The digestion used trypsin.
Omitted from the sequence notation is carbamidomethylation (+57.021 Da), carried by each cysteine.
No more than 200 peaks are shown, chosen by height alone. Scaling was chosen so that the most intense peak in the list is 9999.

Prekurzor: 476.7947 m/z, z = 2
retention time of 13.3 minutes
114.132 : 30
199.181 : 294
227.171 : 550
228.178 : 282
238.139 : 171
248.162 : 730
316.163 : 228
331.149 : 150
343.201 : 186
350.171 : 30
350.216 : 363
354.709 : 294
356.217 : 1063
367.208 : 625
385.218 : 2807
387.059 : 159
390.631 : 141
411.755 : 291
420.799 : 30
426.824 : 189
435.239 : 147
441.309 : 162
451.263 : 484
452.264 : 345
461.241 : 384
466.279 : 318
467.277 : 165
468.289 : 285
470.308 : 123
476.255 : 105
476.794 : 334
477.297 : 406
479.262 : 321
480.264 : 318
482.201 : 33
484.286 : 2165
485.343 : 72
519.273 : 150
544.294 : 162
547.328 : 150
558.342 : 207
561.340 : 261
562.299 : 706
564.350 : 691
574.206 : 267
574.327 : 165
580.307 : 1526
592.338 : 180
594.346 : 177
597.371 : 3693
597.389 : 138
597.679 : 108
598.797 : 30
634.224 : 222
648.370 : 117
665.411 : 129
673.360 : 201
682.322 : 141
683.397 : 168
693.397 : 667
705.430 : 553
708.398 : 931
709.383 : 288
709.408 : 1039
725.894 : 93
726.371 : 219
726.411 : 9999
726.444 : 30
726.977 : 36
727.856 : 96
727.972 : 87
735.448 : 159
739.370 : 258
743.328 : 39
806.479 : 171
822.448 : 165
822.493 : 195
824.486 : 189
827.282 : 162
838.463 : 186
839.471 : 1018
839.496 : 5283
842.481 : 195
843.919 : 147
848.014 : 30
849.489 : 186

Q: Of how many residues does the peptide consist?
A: It contains 8 residues.

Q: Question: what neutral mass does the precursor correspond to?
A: In daltons, 951.575, from (m/z − 1.00728) × 2.

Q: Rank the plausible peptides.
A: ILELVHTK
Conf.: confident

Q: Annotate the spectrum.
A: 199.18 a2 | 227.17 b2 | 248.16 y2 | 350.22 LVH internal | 354.71 y6-H2O++ | 356.22 b3 | 367.21 y3-H2O | 385.22 y3 | 451.26 LVHT internal | 466.28 y4-H2O | 476.79 precursor++ | 479.26 ELVH internal | 484.29 y4 | 597.37 y5 | 705.43 b6 | 708.40 y6-H2O | 709.38 y6-NH3 | 726.41 y6 | 806.48 b7 | 839.50 y7

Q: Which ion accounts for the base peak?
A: Ion: y6. m/z: 726.411. Corresponds to the last 6 residues (ELVHTK), charge 1+.

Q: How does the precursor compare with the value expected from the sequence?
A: Using the theoretical m/z of 476.7949, one obtains an error of -0.5 ppm.

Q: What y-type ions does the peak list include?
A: y2, y3, y4, y5, y6 and y7.